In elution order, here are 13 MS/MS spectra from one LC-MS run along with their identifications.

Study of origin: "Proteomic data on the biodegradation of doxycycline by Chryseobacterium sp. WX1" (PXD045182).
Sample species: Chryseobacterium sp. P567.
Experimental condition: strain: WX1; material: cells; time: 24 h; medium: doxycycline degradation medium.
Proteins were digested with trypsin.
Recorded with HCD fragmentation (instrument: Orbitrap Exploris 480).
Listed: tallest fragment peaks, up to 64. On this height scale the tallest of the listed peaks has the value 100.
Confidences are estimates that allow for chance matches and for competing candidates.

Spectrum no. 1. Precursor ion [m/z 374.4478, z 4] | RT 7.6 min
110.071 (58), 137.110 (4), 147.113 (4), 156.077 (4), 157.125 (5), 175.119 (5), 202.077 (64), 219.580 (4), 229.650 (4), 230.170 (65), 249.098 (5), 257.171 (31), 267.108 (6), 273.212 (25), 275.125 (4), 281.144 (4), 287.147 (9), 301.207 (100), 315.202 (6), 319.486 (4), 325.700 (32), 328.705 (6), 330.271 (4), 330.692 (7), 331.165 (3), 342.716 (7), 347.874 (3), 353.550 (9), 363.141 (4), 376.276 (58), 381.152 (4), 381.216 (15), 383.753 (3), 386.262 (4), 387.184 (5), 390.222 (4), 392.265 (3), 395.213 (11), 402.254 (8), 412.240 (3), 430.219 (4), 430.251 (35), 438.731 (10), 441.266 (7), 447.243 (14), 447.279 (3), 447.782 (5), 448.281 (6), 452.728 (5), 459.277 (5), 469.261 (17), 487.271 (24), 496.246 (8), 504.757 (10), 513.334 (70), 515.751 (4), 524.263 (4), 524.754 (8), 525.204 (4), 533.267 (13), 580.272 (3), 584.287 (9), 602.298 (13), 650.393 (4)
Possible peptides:
1. [+229.1629]-AEGDNEHHK[+229.1629], 0.99
Bonds covered: 8 of 8 | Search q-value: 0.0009 | Residues whose order the peaks leave open: none
Matched peaks: 110.071 imm H; 230.170 tag ion; 249.098 int. EH-H2O; 257.171 y2++; 267.108 int. EH; 273.212 a1; 275.125 int. HH; 301.207 b1; 325.700 y3++; 363.141 int. NEH-H2O; 376.276 y1; 381.152 int. NEH; 381.216 y4-H2O++; 390.222 y4++; 402.254 a2; 412.240 b2-H2O; 430.251 b2; 438.731 y5-NH3++; 447.243 y5++; 459.277 a3; 469.261 b3-H2O; 487.271 b3; 496.246 y6-NH3++; 504.757 y6++; 513.334 y2; 524.263 y7-H2O++; 524.754 y7-NH3++; 533.267 y7++; 584.287 b4-H2O; 602.298 b4; 650.393 y3

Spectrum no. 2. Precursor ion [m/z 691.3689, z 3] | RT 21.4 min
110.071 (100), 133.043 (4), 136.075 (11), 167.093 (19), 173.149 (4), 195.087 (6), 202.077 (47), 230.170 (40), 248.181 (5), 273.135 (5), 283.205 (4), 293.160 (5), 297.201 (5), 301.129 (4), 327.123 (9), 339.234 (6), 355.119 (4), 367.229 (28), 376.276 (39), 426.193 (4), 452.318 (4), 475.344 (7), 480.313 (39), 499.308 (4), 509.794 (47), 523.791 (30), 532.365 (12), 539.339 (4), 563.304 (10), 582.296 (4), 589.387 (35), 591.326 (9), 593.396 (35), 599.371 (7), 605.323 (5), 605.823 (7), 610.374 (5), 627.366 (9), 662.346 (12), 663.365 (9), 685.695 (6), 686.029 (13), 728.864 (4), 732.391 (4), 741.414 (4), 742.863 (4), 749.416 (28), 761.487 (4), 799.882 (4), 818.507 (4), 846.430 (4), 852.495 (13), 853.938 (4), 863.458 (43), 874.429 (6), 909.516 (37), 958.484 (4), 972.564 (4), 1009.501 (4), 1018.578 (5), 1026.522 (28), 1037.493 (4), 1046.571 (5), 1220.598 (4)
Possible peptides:
1. [+229.1629]-HIIVC[+57.0215]GHYNC[+57.0215]GGVK[+229.1629], 0.99
Bonds covered: 12 of 13 | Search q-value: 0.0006 | Residues whose order the peaks leave open: V4-C5
Matched peaks: 110.071 imm H; 133.043 imm C(cam); 136.075 imm Y; 167.093 int. GH-CO; 195.087 int. GH; 230.170 tag ion; 273.135 int. HY-CO; 297.201 b3++; 301.129 int. HY; 339.234 a1; 355.119 int. C[+57.0215]GH; 367.229 b1; 376.276 y1; 452.318 a2; 475.344 y2; 480.313 b2; 523.791 b7++; 532.365 y3; 582.296 y8++; 589.387 y4; 593.396 b3; 605.323 b8++; 605.823 b8++ M+1; 662.346 b9++; 685.695 parent-NH3+++; 686.029 parent-NH3+++ M+1; 732.391 y5-NH3; 749.416 y5; 846.430 y6-NH3; 852.495 b5; 863.458 y6; 909.516 b6; 1009.501 y7-NH3; 1018.578 a7; 1026.522 y7; 1046.571 b7; 1220.598 y9

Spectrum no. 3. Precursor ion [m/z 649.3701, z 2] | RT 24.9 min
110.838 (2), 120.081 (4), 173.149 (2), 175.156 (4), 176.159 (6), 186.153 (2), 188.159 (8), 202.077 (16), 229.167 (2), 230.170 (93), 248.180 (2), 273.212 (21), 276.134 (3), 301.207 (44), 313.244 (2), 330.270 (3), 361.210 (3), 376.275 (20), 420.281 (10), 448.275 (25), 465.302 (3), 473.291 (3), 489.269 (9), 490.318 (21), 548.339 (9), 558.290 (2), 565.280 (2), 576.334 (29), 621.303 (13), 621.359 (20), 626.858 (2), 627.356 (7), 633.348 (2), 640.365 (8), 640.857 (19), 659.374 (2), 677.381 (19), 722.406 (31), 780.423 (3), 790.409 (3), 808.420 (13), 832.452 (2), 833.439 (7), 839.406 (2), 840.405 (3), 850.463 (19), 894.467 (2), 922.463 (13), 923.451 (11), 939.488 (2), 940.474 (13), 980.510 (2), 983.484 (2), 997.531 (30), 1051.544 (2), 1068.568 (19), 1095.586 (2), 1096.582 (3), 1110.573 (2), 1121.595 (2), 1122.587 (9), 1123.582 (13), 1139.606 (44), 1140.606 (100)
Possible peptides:
1. [+229.1629]-AFQTMNK[+229.1629], 0.99
Bonds covered: 6 of 6 | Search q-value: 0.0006 | Residues whose order the peaks leave open: none
Matched peaks: 120.081 imm F; 230.170 tag ion; 273.212 a1; 276.134 int. FQ; 301.207 b1; 376.275 y1; 420.281 a2; 448.275 b2; 473.291 y2-NH3; 490.318 y2; 548.339 a3; 576.334 b3; 621.359 y3; 640.365 parent-H2O++; 640.857 parent-NH3++; 659.374 b4-H2O; 677.381 b4; 722.406 y4; 780.423 a5; 790.409 b5-H2O; 808.420 b5; 832.452 y5-H2O; 833.439 y5-NH3; 850.463 y5; 894.467 a6; 922.463 b6; 980.510 y6-NH3; 997.531 y6

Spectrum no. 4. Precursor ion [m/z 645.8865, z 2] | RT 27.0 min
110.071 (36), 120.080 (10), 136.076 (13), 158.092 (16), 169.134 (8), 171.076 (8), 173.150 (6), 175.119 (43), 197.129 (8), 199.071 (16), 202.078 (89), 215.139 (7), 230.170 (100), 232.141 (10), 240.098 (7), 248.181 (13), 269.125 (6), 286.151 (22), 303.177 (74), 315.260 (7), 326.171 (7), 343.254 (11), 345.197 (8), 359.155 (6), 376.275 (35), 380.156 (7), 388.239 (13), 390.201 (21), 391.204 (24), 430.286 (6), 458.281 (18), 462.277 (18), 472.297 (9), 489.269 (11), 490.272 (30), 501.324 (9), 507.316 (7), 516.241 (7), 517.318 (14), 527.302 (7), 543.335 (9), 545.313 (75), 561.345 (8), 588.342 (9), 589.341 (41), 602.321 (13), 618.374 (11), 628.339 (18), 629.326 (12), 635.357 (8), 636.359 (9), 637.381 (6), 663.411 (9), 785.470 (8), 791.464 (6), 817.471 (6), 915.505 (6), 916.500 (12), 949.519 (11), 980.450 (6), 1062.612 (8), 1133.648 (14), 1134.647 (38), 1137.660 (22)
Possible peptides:
1. [+229.1629]-IEAISGDK[+229.1629], 0.90
Bonds covered: 5 of 7 | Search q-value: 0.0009 | Residues whose order the peaks leave open: S5-D7
Matched peaks: 230.170 tag ion; 315.260 a1; 343.254 b1; 376.275 y1; 472.297 b2; 543.335 b3; 635.357 y4; 637.381 parent-NH3++; 915.505 b7

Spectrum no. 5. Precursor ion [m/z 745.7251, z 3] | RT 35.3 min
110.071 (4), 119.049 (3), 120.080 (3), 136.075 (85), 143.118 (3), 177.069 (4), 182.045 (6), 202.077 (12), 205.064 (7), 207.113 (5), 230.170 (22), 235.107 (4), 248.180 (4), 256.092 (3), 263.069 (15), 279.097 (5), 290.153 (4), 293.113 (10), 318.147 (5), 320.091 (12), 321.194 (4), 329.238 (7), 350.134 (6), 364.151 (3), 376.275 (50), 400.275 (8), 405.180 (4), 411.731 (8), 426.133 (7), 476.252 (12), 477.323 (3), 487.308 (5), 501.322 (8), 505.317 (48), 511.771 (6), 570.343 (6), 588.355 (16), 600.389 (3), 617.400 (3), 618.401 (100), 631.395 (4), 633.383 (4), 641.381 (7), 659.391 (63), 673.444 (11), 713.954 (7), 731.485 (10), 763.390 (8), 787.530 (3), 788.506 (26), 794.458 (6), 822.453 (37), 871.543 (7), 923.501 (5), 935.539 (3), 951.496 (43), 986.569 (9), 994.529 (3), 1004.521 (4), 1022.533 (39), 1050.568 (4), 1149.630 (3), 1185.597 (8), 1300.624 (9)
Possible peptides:
1. [+229.1629]-VATSAYEAYDM[+15.9949]GILEK[+229.1629], 0.99
Bonds covered: 15 of 15 | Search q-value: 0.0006 | Residues whose order the peaks leave open: none
Matched peaks: 136.075 imm Y; 177.069 int. M[+15.9949]G-CO; 205.064 int. M[+15.9949]G; 207.113 int. AY-CO; 230.170 tag ion; 235.107 int. AY; 263.069 int. DM[+15.9949]; 279.097 int. YD; 293.113 int. YE; 318.147 int. M[+15.9949]GI; 320.091 int. DM[+15.9949]G; 329.238 b1; 350.134 int. AYD; 364.151 int. AYE; 376.275 y1; 400.275 b2; 426.133 int. YDM[+15.9949]; 487.308 y2-H2O; 501.322 b3; 505.317 y2; 570.343 b4-H2O; 588.355 b4; 600.389 y3-H2O; 618.401 y3; 631.395 a5; 641.381 b5-H2O; 659.391 b5; 731.485 y4; 788.506 y5; 794.458 a6; 822.453 b6; 871.543 y6-CH4SO; 923.501 a7; 935.539 y6; 951.496 b7; 986.569 y7-CH4SO; 1004.521 b8-H2O; 1022.533 b8; 1050.568 y7; 1149.630 y8-CH4SO; 1185.597 b9; 1300.624 b10

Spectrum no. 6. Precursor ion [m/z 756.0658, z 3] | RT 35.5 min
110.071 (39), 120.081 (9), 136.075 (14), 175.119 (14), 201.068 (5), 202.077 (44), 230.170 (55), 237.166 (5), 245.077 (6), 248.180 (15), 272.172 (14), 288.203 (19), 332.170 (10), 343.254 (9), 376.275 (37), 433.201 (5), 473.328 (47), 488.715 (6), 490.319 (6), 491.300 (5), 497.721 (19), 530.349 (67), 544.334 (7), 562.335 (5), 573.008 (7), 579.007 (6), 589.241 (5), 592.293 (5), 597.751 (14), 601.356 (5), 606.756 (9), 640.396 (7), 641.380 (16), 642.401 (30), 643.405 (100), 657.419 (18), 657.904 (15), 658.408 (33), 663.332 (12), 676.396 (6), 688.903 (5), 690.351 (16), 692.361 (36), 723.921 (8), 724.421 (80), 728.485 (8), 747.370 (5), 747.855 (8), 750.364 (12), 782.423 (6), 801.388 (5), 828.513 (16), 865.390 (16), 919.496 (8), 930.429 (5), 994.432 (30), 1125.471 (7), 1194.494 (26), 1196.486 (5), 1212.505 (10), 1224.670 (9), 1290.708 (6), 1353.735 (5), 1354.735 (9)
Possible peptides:
1. [+229.1629]-M[+15.9949]TNASDEMSLLAVQGPK[+229.1629], 0.99
Bonds covered: 12 of 16 | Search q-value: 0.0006 | Residues whose order the peaks leave open: M1-N3, A12-V13
Matched peaks: 230.170 tag ion; 237.166 y2++; 376.275 y1; 473.328 y2; 530.349 y3; 592.293 b3; 640.396 y4-H2O; 641.380 y4-NH3; 658.408 y4; 663.332 b4; 750.364 b5; 801.388 b6-CH4SO; 828.513 y6; 865.390 b6; 930.429 b7-CH4SO; 994.432 b7; 1125.471 b8; 1194.494 b9-H2O; 1212.505 b9

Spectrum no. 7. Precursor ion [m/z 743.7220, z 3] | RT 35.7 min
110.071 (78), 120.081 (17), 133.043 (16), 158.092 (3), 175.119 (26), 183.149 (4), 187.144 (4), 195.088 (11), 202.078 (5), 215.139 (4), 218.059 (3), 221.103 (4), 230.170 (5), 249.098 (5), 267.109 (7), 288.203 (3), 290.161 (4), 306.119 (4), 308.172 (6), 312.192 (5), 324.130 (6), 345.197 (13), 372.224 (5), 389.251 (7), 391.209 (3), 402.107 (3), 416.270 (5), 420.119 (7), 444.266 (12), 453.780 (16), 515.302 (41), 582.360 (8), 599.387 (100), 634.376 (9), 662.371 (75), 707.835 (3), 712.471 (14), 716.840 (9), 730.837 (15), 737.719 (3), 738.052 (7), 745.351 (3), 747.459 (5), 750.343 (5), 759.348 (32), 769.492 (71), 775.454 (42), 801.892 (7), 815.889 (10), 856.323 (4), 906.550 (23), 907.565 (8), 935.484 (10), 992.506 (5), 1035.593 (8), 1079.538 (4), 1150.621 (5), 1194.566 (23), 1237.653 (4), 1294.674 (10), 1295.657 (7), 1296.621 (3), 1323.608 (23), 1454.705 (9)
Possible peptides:
1. [+229.1629]-DVAFIC[+57.0215]GSDEHGIPITIR, 0.99
Bonds covered: 16 of 17 | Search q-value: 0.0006 | Residues whose order the peaks leave open: P14-I15
Matched peaks: 110.071 imm H; 120.081 imm F; 133.043 imm C(cam); 158.092 y1-NH3; 175.119 y1; 187.144 int. IT-CO; 195.088 int. HG; 215.139 int. IT; 218.059 int. C[+57.0215]G; 230.170 tag ion; 249.098 int. EH-H2O; 267.109 int. EH; 288.203 y2; 306.119 int. EHG-H2O; 308.172 int. HGI; 312.192 int. PIT; 324.130 int. EHG; 345.197 b1; 372.224 y3-NH3; 389.251 y3; 416.270 a2; 420.119 int. C[+57.0215]GSD; 444.266 b2; 453.780 y8++; 515.302 b3; 582.360 y5-NH3; 599.387 y5; 634.376 a4; 662.371 b4; 712.471 y6; 730.837 b11++; 737.719 parent-H2O+++; 738.052 parent-NH3+++; 747.459 a5; 750.343 b12-H2O++; 759.348 b12++; 769.492 y7; 775.454 b5; 815.889 b13++; 906.550 y8; 935.484 b6; 992.506 b7; 1035.593 y9; 1079.538 b8; 1150.621 y10; 1194.566 b9; 1237.653 y11; 1294.674 y12; 1323.608 b10; 1454.705 y13

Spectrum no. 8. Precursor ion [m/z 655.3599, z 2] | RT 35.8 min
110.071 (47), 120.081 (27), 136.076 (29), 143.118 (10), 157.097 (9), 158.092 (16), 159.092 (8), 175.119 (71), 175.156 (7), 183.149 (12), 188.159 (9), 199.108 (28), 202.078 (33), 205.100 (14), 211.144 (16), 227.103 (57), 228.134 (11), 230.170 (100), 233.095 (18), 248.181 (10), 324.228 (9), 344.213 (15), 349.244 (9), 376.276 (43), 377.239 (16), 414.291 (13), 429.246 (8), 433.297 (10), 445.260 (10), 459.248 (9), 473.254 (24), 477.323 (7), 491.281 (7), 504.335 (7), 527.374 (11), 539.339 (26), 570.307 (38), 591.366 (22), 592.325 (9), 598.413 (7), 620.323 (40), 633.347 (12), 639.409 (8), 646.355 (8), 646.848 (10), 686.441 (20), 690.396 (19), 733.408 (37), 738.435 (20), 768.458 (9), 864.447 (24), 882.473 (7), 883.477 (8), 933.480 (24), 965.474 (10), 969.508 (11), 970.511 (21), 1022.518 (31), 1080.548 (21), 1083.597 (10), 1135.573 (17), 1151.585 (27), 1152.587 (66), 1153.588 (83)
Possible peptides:
1. [+229.1629]-FNELMTGIR, 0.99
Bonds covered: 7 of 8 | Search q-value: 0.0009 | Residues whose order the peaks leave open: T6-G7
Matched peaks: 120.081 imm F; 158.092 y1-NH3; 175.119 y1; 230.170 tag ion; 349.244 a1; 377.239 b1; 429.246 y4-NH3; 491.281 b2; 592.325 a3; 620.323 b3; 646.355 parent-H2O++; 646.848 parent-NH3++; 690.396 y6; 733.408 b4; 864.447 b5; 933.480 y8; 1022.518 b7

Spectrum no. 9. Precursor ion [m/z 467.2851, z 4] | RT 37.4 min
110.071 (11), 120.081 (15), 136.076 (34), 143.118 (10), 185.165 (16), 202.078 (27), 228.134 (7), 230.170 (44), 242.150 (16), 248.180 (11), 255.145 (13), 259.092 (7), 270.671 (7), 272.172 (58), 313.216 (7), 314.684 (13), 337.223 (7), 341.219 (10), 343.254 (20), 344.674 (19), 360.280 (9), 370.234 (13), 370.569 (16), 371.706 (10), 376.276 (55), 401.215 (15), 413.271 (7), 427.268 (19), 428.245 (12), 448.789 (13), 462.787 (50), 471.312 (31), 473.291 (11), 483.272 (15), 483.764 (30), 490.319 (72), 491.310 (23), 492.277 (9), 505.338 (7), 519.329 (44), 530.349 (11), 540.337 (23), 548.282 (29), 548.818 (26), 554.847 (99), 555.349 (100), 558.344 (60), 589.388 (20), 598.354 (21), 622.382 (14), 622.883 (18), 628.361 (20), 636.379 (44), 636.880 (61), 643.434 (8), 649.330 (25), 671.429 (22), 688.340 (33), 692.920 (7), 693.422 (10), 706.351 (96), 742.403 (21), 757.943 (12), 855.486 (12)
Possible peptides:
1. [+229.1629]-LQSIVIQLNHDK[+229.1629], 0.99
Bonds covered: 10 of 11 | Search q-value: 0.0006 | Residues whose order the peaks leave open: H10-D11
Matched peaks: 110.071 imm H; 230.170 tag ion; 314.684 y3++; 341.219 int. VIQ; 343.254 b1; 371.706 y4++; 376.276 y1; 428.245 y5++; 462.787 parent-H2O++++; 471.312 b2; 473.291 y2-H2O; 483.272 y6-H2O++; 483.764 y6-NH3++; 492.277 y6++; 530.349 a3; 540.337 b3-H2O; 548.818 y7++; 558.344 b3; 598.354 y8++; 628.361 y3; 643.434 a4; 671.429 b4; 742.403 y4; 855.486 y5

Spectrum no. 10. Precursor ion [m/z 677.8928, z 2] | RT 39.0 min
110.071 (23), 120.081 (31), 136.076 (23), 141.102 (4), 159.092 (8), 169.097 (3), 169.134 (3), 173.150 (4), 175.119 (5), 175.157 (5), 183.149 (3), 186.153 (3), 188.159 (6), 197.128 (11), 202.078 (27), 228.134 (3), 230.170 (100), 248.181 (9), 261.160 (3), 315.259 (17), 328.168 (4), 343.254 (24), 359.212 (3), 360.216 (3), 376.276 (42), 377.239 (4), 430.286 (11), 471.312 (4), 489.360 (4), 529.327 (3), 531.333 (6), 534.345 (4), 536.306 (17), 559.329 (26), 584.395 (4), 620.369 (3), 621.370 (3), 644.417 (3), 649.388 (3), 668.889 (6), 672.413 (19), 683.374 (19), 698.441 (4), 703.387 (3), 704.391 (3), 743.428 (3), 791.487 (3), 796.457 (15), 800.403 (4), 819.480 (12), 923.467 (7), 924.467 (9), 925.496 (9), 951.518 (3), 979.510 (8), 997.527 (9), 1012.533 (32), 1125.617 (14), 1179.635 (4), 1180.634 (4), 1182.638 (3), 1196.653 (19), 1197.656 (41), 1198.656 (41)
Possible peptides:
1. [+229.1629]-LSELFC[+57.0215]K[+229.1629], 0.99
Bonds covered: 6 of 6 | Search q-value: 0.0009 | Residues whose order the peaks leave open: none
Matched peaks: 120.081 imm F; 230.170 tag ion; 315.259 a1; 343.254 b1; 376.276 y1; 430.286 b2; 531.333 a3; 536.306 y2; 559.329 b3; 644.417 a4; 668.889 parent-H2O++; 672.413 b4; 683.374 y3; 791.487 a5; 796.457 y4; 819.480 b5; 925.496 y5; 951.518 a6; 979.510 b6; 1012.533 y6

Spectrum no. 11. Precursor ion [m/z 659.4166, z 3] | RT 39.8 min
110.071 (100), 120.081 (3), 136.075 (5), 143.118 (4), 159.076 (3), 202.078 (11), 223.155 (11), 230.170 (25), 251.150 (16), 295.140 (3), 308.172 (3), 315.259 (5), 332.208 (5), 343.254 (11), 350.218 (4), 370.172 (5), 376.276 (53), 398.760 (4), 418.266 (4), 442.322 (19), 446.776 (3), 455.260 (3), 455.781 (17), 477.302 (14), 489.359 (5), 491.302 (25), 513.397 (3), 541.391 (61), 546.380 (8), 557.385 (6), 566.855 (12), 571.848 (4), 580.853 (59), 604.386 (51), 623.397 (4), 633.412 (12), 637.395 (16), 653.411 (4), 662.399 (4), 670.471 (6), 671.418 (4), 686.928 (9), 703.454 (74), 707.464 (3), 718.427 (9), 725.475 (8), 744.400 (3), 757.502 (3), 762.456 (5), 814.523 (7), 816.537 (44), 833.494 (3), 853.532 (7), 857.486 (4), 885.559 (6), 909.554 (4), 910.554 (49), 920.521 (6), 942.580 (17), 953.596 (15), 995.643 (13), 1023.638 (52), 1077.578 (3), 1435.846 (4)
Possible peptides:
1. [+229.1629]-LVVPSQGIHLVLDK[+229.1629], 0.99
Bonds covered: 12 of 13 | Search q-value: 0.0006 | Residues whose order the peaks leave open: P4-S5
Matched peaks: 110.071 imm H; 223.155 int. IH-CO; 230.170 tag ion; 251.150 int. IH; 308.172 int. GIH; 315.259 a1; 343.254 b1; 350.218 int. HLV; 370.172 int. PSQG; 376.276 y1; 442.322 b2; 477.302 y6++; 491.302 y2; 513.397 a3; 541.391 b3; 571.848 b9-H2O++; 580.853 b9++; 604.386 y3; 637.395 b10++; 653.411 parent-H2O+++; 686.928 b11++; 703.454 y4; 707.464 b5-H2O; 718.427 y11++; 725.475 b5; 816.537 y5; 853.532 b6; 910.554 b7; 953.596 y6; 995.643 a8; 1023.638 b8; 1435.846 y11

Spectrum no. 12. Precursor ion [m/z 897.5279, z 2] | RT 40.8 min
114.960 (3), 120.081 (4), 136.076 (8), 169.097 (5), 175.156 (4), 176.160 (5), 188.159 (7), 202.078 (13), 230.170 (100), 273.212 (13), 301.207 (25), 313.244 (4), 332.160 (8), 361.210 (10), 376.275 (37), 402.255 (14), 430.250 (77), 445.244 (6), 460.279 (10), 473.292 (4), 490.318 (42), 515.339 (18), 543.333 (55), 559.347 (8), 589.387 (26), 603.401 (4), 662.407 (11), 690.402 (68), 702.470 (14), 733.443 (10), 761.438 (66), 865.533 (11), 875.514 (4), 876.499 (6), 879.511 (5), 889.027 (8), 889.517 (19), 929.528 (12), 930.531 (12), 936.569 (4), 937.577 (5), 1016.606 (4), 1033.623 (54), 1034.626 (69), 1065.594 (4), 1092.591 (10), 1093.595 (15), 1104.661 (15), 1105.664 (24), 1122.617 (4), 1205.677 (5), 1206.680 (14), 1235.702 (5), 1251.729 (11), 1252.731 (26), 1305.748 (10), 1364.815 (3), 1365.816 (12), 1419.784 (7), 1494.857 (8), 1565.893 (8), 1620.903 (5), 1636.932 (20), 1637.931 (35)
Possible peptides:
1. [+229.1629]-AEIFAPAYLVNK[+229.1629], 0.99
Bonds covered: 11 of 11 | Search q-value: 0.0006 | Residues whose order the peaks leave open: none
Matched peaks: 120.081 imm F; 136.076 imm Y; 169.097 int. AP; 230.170 tag ion; 273.212 a1; 301.207 b1; 332.160 int. PAY; 376.275 y1; 402.255 a2; 430.250 b2; 445.244 int. PAYL; 460.279 y6-NH3++; 473.292 y2-NH3; 490.318 y2; 515.339 a3; 543.333 b3; 589.387 y3; 662.407 a4; 690.402 b4; 702.470 y4; 733.443 a5; 761.438 b5; 865.533 y5; 929.528 b7; 930.531 b7 M+1; 936.569 y6; 1016.606 y7-NH3; 1033.623 y7; 1034.626 y7 M+1; 1092.591 b8; 1104.661 y8; 1205.677 b9; 1251.729 y9; 1364.815 y10

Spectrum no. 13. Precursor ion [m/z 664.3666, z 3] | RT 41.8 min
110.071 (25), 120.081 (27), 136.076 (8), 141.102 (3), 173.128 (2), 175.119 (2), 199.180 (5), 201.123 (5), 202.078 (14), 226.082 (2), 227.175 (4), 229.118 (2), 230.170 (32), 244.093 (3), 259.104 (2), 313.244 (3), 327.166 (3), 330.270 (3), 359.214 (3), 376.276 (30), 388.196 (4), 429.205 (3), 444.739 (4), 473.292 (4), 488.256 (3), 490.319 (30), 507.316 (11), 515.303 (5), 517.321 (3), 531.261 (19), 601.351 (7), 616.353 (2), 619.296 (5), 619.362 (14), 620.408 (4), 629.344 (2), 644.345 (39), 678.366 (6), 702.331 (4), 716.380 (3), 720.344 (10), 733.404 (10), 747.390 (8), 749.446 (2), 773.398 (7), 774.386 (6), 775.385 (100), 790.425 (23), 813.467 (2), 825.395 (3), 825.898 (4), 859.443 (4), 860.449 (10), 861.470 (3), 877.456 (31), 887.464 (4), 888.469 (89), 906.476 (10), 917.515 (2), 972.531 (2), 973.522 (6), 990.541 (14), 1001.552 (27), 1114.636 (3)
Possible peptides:
1. [+229.1629]-EGDLMLILSGNENK[+229.1629], 0.99
Bonds covered: 12 of 13 | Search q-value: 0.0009 | Residues whose order the peaks leave open: G2-D3
Matched peaks: 173.128 int. LS-CO; 199.180 int. LI-CO; 201.123 int. LS; 226.082 int. NE-H2O; 227.175 int. LI; 229.118 int. DL; 230.170 tag ion; 244.093 int. NE; 259.104 int. SGN; 359.214 b1; 376.276 y1; 473.292 y2-NH3; 490.319 y2; 531.261 b3; 601.351 y3-H2O; 616.353 a4; 619.362 y3; 644.345 b4; 716.380 y4-NH3; 733.404 y4; 747.390 a5; 773.398 y5-NH3; 775.385 b5; 790.425 y5; 859.443 y6-H2O; 877.456 y6; 888.469 b6; 972.531 y7-H2O; 973.522 y7-NH3; 990.541 y7; 1001.552 b7; 1114.636 b8
Another precursor seems to contribute: [+229.1629]-EGVYLDFSTEIMK[+229.1629] (3+, m/z 664.03): 507.316 y2; 515.303 b3; 678.366 b4; 749.446 y4; 906.476 b6